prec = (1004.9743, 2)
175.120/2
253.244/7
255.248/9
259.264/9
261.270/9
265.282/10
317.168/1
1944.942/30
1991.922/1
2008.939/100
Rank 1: [TMTpro]-GTDIM[Oxidation]YTGTIDC[Carbamidomethyl]WR [weak, 60%]
Marked peaks: {"y1": 175.120, "precursor": 2008.939}

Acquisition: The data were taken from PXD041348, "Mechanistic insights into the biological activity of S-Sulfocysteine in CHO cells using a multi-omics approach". The analysed material came from Cricetulus griseus. Sample details: run type: fraction series; strain: CHO-K1 GS; material: cells; extract: tryptic peptides, high pH reversed-phase fraction; fraction: fraction 3. For digestion, trypsin was used. The spectra were recorded on timsTOF Pro.